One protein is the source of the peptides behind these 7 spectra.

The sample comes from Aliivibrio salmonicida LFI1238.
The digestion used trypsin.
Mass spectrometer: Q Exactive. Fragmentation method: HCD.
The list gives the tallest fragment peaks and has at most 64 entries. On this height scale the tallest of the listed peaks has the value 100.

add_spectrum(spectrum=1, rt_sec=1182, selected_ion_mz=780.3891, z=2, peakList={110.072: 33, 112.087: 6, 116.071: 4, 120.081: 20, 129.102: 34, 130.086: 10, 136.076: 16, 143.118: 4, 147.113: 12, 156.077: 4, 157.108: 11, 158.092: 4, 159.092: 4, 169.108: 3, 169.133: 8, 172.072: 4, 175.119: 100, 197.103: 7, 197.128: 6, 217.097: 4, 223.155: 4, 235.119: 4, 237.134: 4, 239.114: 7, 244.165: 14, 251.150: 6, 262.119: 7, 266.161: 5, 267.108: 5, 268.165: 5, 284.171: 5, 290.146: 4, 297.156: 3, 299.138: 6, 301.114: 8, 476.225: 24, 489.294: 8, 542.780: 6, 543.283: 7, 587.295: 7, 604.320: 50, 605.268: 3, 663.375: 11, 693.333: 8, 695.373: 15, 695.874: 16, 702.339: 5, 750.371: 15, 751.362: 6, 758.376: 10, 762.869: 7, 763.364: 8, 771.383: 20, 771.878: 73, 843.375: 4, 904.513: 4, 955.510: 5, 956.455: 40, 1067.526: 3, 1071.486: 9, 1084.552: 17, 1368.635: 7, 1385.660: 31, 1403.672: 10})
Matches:
#1 RGFKDLTHEWDR (near certain, 99%)
Peak labels: {"y1": 175.119, "y2": 290.146, "y3": 476.225, "y4": 605.268, "y6": 843.375, "y7": 956.455, "y8": 1071.486, "y11": 1403.672, "y11^2": 702.339, "b4": 489.294, "b5": 604.320, "b8": 955.510, "b9": 1084.552, "b9^2": 542.780, "b11": 1385.660, "b11^2": 693.333, "y1-H2O": 157.108, "y1-NH3": 158.092, "b2-NH3": 197.103, "b5-NH3": 587.295, "b9-NH3": 1067.526, "b11-NH3": 1368.635, "precursor-H2O^2": 771.383, "precursor-NH3^2": 771.878, "internal-TH": 239.114, "internal-HE": 267.108, "imm H": 110.072, "imm R-NH3": 112.087, "imm F": 120.081, "imm W": 159.092, "b9^2 iso1": 543.283}

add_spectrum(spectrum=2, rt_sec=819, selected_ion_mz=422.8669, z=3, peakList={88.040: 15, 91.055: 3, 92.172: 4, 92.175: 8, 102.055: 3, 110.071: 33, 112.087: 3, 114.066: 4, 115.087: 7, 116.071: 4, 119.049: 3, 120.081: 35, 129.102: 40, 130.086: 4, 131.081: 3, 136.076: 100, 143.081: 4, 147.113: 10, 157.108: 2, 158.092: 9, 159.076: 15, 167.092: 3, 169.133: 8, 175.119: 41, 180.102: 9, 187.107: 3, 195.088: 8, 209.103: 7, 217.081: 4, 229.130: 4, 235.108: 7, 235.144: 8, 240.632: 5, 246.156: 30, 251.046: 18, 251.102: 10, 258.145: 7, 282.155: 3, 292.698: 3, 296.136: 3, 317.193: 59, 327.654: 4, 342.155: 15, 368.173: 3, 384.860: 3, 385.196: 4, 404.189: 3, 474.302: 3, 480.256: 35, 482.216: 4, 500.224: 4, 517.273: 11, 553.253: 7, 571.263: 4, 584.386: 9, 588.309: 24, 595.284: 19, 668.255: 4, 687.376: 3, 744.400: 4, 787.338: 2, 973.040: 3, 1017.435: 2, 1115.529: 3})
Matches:
#1 FGHASATDYAAR (near certain, 99%)
Peak labels: {"y1": 175.119, "y2": 246.156, "y3": 317.193, "y4": 480.256, "y4^2": 240.632, "y5": 595.284, "b3": 342.155, "b5": 500.224, "b6": 571.263, "b8": 787.338, "y1-H2O": 157.108, "y1-NH3": 158.092, "y2-NH3": 229.130, "b5-H2O": 482.216, "b6-H2O": 553.253, "b7-H2O^2": 327.654, "internal-AA-CO": 115.087, "internal-AS-CO": 131.081, "internal-AA": 143.081, "internal-AS": 159.076, "internal-GH-CO": 167.092, "internal-GH": 195.088, "internal-HA": 209.103, "internal-TD": 217.081, "internal-YA": 235.108, "internal-HAS": 296.136, "imm D": 88.040, "imm H": 110.071, "imm R-NH3": 112.087, "imm F": 120.081, "imm Y": 136.076}

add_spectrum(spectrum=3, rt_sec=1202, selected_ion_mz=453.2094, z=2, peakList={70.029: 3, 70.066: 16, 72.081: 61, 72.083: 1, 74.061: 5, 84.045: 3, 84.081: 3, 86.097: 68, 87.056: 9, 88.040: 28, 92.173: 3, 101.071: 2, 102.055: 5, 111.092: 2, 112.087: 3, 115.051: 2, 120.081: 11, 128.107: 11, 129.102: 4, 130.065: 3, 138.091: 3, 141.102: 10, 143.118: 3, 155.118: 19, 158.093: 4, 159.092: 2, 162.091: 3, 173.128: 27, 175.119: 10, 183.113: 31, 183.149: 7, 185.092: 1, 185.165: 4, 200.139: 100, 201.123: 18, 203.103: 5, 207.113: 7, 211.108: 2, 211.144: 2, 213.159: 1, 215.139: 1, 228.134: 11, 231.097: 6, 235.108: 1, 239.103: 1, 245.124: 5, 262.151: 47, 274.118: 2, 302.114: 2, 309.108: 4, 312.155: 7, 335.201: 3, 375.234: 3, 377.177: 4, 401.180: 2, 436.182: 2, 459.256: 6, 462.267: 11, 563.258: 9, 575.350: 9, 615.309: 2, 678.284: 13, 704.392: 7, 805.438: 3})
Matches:
#1 NIDWDSR (near certain, 99%)
Peak labels: {"y1": 175.119, "y2": 262.151, "y3": 377.177, "y4": 563.258, "y5": 678.284, "b2": 228.134, "y1-NH3": 158.093, "y2-NH3": 245.124, "b2-NH3": 211.108, "a1": 87.056, "a2": 200.139, "internal-DW-CO": 274.118, "internal-DW": 302.114, "imm L/I": 86.097, "imm D": 88.040, "imm R-NH3": 112.087, "imm W": 159.092}
Likely also present: VTELSLSR, 2+, precursor 452.76. Ions: b2 201.123, y3 375.234, y4 462.267, y5 575.350, y6 704.392, y7 805.438

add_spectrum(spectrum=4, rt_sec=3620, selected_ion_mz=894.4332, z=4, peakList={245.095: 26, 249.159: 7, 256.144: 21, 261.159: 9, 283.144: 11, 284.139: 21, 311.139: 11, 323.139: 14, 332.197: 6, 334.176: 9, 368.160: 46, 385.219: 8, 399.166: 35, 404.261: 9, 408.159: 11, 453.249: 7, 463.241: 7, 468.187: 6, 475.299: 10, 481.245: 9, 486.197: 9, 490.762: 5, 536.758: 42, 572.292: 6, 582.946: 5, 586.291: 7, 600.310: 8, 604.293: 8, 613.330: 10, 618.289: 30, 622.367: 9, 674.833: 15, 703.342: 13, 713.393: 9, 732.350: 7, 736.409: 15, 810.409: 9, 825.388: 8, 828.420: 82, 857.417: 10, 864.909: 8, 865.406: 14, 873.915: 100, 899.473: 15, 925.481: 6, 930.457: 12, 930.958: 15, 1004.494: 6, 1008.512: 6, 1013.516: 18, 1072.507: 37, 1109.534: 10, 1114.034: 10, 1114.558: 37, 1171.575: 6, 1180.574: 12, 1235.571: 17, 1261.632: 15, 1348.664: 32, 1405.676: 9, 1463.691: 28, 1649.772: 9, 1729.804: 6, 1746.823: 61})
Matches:
#1 SQLDRIDPM[Oxidation]YLGYFIPWDSFTNYNFATKR (near certain, 99%)
Peak labels: {"y3": 404.261, "y4": 475.299, "y5": 622.367, "y6": 736.409, "y7": 899.473, "y8": 1013.516, "y9": 1114.558, "y10": 1261.632, "y12": 1463.691, "y12^2": 732.350, "y13": 1649.772, "y13^2": 825.388, "y14": 1746.823, "y14^2": 873.915, "y14^3": 582.946, "y15^2": 930.457, "b5": 600.310, "b6": 713.393, "b7": 828.420, "b8": 925.481, "b8^2": 463.241, "b9": 1072.507, "b9^2": 536.758, "b10": 1235.571, "b10^2": 618.289, "b11": 1348.664, "b11^2": 674.833, "b12": 1405.676, "b12^2": 703.342, "b18^2": 1114.034, "y14-NH3": 1729.804, "y14-H2O^2": 864.909, "y14-NH3^2": 865.406, "b7-H2O": 810.409, "b9-CH4SO": 1008.512, "b10-CH4SO": 1171.575, "internal-PM[Oxidation]": 245.095, "internal-PW-CO": 256.144, "internal-FI": 261.159, "internal-YF-CO": 283.144, "internal-PW": 284.139, "internal-YF": 311.139, "internal-YLG": 334.176, "internal-GYF": 368.160, "internal-LDR": 385.219, "internal-PWD": 399.166, "internal-PM[Oxidation]Y": 408.159, "internal-LGYF": 481.245, "internal-PWDS": 486.197, "y15^2 iso1": 930.958}

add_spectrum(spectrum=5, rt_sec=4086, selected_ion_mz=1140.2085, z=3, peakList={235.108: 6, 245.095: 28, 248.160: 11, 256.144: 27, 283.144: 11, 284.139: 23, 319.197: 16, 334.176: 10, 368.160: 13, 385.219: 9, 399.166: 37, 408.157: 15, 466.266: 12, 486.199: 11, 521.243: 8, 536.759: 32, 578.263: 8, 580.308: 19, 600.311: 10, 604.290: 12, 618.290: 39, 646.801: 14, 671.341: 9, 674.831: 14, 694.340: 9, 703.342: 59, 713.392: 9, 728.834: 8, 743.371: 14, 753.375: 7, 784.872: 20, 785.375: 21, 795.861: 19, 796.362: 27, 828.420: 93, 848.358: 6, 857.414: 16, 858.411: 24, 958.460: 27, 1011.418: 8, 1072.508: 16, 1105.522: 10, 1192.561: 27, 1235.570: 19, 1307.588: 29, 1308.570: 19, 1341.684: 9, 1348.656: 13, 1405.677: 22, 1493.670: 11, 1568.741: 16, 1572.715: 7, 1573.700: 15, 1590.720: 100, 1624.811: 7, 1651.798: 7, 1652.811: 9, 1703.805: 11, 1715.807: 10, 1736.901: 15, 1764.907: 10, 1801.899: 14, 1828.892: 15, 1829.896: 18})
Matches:
#1 SQLDRIDPM[Oxidation]YLGYFIPWDSFTNYNFATK (near certain, 99%)
Peak labels: {"y2": 248.160, "y3": 319.197, "y4": 466.266, "y5": 580.308, "y6": 743.371, "y7": 857.414, "y8": 958.460, "y9": 1105.522, "y10": 1192.561, "y11": 1307.588, "y12": 1493.670, "y13": 1590.720, "y13^2": 795.861, "y14": 1703.805, "b5": 600.311, "b6": 713.392, "b7": 828.420, "b9": 1072.508, "b9^2": 536.759, "b10": 1235.570, "b10^2": 618.290, "b11": 1348.656, "b11^2": 674.831, "b12": 1405.677, "b12^2": 703.342, "b13": 1568.741, "b13^2": 784.872, "b14": 1715.807, "b14^2": 858.411, "b15": 1828.892, "y13-H2O": 1572.715, "y13-NH3": 1573.700, "b12-CH4SO": 1341.684, "b12-H2O^2": 694.340, "internal-SF": 235.108, "internal-PM[Oxidation]": 245.095, "internal-PW-CO": 256.144, "internal-PW": 284.139, "internal-YLG": 334.176, "internal-GYF": 368.160, "internal-LDR": 385.219, "internal-PWD": 399.166, "internal-PM[Oxidation]Y": 408.157, "internal-PWDS": 486.199, "internal-PM[Oxidation]YL": 521.243, "internal-PM[Oxidation]YLG": 578.263, "b13^2 iso1": 785.375, "y13^2 iso1": 796.362, "b15 iso1": 1829.896}

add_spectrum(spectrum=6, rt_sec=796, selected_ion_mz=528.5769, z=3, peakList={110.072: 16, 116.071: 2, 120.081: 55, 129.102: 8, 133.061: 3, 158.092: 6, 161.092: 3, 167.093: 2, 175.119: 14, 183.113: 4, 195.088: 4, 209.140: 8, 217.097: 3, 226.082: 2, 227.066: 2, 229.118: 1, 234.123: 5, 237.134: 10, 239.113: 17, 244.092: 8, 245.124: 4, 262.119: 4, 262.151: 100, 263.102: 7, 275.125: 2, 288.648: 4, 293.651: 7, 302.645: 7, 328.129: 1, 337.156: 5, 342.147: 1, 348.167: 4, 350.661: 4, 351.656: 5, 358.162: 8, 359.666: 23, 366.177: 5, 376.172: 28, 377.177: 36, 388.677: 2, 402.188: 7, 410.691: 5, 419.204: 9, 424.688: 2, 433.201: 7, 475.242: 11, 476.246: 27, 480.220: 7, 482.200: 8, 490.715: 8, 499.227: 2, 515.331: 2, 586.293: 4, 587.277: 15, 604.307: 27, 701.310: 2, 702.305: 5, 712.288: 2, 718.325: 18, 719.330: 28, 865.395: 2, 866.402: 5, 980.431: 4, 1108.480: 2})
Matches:
#1 THHVENFDQVDSR (near certain, 99%)
Peak labels: {"y1": 175.119, "y2": 262.151, "y3": 377.177, "y4": 476.246, "y5": 604.307, "y6": 719.330, "y7": 866.402, "b2": 239.113, "b3": 376.172, "b4": 475.242, "b5^2": 302.645, "b6": 718.325, "b6^2": 359.666, "b7": 865.395, "b7^2": 433.201, "b8": 980.431, "b8^2": 490.715, "b9": 1108.480, "y1-NH3": 158.092, "y2-NH3": 245.124, "y5-H2O": 586.293, "y5-NH3": 587.277, "y5-H2O^2": 293.651, "y6-NH3": 702.305, "y6-NH3^2": 351.656, "b3-H2O": 358.162, "b4-H2O^2": 229.118, "b6-H2O^2": 350.661, "b7-NH3^2": 424.688, "b8-NH3^2": 482.200, "internal-HV-CO": 209.140, "internal-EN-H2O": 226.082, "internal-NF-CO": 234.123, "internal-HV": 237.134, "internal-EN": 244.092, "internal-NF": 262.119, "internal-FD": 263.102, "internal-HH": 275.125, "internal-HVE-H2O": 348.167, "internal-HVE": 366.177, "internal-HVEN": 480.220, "imm H": 110.072, "imm F": 120.081}

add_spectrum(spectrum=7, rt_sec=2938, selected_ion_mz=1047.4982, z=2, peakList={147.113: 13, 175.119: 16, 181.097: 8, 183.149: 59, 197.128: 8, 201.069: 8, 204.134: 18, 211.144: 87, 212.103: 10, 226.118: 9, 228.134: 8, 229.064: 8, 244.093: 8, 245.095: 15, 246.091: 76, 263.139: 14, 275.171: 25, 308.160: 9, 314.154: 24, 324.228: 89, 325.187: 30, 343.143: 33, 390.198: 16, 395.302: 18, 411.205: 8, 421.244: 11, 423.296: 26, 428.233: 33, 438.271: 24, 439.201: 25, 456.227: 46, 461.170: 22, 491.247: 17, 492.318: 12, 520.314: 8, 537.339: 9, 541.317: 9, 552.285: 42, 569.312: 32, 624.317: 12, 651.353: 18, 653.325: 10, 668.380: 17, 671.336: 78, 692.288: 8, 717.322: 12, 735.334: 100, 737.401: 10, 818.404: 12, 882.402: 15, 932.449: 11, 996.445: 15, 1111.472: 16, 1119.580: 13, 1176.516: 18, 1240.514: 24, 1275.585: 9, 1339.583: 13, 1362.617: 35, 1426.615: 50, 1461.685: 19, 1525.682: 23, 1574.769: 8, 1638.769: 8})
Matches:
#1 MNPLLVSVEDNFPM[Oxidation]TDAGK (near certain, 99%)
Peak labels: {"y1": 147.113, "y2": 204.134, "y3": 275.171, "y4": 390.198, "y5": 491.247, "y7": 735.334, "y8": 882.402, "y9": 996.445, "y10": 1111.472, "y11": 1240.514, "y12": 1339.583, "y13": 1426.615, "y14": 1525.682, "y15": 1638.769, "b2": 246.091, "b3": 343.143, "b4": 456.227, "b5": 569.312, "b6": 668.380, "y7-CH4SO": 671.336, "y7-H2O": 717.322, "y8-CH4SO": 818.404, "y9-CH4SO": 932.449, "y11-CH4SO": 1176.516, "y12-CH4SO": 1275.585, "y13-CH4SO": 1362.617, "y14-CH4SO": 1461.685, "y15-CH4SO": 1574.769, "b2-NH3": 229.064, "b4-NH3": 439.201, "b5-NH3": 552.285, "b6-NH3": 651.353, "b7-H2O": 737.401, "a4": 428.233, "a5": 541.317, "internal-PL-CO": 183.149, "internal-PL": 211.144, "internal-NP": 212.103, "internal-DAG": 244.093, "internal-PM[Oxidation]": 245.095, "internal-PLL": 324.228, "internal-NPL": 325.187, "internal-PLLV": 423.296, "internal-NPLL": 438.271, "internal-PM[Oxidation]TD": 461.170}

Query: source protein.
Putative outer membrane protein (VSAL_I0165, B6EPC2).

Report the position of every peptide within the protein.
NIDWDSR (35-41), MNPLLVSVEDNFPMTDAGK (86-104), SQLDRIDPMYLGYFIPWDSFTNYNFATK (223-250), SQLDRIDPMYLGYFIPWDSFTNYNFATKR (223-251), RGFKDLTHEWDR (251-262), THHVENFDQVDSR (263-275), FGHASATDYAAR (288-299).

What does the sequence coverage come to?
A total of 91 of 367 residues (25%).